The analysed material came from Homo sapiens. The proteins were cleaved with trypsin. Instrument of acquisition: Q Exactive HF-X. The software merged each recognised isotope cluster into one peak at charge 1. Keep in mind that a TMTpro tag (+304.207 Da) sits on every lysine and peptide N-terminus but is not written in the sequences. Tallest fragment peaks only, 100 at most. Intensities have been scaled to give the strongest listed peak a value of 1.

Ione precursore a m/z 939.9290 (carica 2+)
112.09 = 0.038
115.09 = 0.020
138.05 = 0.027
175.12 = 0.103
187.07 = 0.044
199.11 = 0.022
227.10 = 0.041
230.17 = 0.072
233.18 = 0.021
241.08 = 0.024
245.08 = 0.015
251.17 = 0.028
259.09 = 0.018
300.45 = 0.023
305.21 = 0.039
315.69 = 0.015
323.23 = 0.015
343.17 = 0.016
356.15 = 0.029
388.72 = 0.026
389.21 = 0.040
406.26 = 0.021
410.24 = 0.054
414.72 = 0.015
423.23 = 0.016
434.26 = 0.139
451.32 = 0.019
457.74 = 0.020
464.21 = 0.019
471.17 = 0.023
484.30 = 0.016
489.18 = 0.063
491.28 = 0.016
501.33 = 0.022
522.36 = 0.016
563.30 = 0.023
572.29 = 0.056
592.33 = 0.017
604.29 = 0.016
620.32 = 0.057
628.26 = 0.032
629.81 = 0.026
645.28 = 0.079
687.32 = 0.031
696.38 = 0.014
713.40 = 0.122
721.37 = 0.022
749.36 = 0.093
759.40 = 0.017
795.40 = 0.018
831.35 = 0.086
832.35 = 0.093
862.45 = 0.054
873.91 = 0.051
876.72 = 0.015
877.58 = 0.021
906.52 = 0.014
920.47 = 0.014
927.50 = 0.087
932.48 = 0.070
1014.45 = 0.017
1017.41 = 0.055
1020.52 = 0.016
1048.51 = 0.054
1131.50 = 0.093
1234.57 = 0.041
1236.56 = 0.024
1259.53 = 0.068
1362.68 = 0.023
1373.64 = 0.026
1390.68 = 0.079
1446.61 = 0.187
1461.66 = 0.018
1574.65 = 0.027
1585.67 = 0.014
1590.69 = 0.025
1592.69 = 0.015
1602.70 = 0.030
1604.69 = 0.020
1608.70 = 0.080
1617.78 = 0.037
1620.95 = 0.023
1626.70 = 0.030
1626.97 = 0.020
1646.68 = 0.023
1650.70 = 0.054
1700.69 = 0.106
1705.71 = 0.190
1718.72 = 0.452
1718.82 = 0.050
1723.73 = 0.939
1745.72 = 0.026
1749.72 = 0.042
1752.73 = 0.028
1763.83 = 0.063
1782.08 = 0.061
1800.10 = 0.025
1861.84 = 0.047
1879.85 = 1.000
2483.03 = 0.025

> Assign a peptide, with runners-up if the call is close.
- EGEELGEGERPEED, probability 99%

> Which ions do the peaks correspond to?
y4 at 489.18; y5 at 645.28; y7 at 831.35; y9 at 1017.41; y11 at 1259.53; b1 at 434.26; b2 at 491.28; b3 at 620.32; b4 at 749.36; b5 at 862.45; b7 at 1048.51; b9 at 1234.57; b10 at 1390.68; y2-H2O at 245.08; y4-H2O at 471.17; y5-NH3 at 628.26; b10-NH3 at 1373.64; a1 at 406.26; a3 at 592.33; a4 at 721.37; a7 at 1020.52; a10 at 1362.68; R-NH3 immonium at 112.09; intact tag at 305.21

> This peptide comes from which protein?
Caveolae-associated protein 1 (CAVIN1, Q6NZI2), residues 182 to 195.

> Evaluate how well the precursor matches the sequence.
Since the calculated m/z is 939.9298, the error works out to -0.9 ppm.